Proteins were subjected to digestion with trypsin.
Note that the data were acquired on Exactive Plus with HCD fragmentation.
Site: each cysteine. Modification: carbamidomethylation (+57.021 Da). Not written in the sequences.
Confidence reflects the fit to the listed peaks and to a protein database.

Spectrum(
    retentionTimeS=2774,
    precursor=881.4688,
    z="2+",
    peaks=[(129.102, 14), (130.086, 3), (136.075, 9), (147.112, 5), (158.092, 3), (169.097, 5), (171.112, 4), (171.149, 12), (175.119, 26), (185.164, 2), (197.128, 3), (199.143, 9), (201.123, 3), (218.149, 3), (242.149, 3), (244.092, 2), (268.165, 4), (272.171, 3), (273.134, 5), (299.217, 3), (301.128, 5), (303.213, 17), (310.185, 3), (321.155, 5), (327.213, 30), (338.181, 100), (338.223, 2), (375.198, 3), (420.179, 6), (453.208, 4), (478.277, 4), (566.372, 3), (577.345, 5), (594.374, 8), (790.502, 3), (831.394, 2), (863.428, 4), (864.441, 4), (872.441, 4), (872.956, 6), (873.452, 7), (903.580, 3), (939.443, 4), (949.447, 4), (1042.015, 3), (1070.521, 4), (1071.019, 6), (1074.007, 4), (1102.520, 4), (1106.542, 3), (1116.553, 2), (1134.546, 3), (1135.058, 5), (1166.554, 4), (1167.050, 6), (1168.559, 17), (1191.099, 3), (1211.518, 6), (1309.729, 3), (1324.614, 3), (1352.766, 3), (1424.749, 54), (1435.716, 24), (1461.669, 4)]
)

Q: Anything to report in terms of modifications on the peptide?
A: None.

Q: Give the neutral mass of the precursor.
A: In daltons, 1760.923, from (m/z − 1.00728) × 2.

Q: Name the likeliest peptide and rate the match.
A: LGRPAVPVIYNEDYR
P(correct): 99%

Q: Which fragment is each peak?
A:
136.075 → immonium Y
158.092 → y1-17
169.097 → PA internal
171.112 → b2
175.119 → y1
197.128 → VP internal
244.092 → NE internal
268.165 → PAV internal
299.217 → a3
310.185 → b3-17
321.155 → y2-17
327.213 → b3
338.181 → y2
453.208 → y3
478.277 → b5-17
566.372 → a6
577.345 → b6-17
594.374 → b6
872.956 → parent-17(2+)
873.452 → parent-17(2+) iso1
903.580 → b9
1168.559 → y9
1309.729 → b12
1424.749 → b13
1435.716 → y12

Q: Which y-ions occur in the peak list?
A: y1, y2, y3, y9 and y12.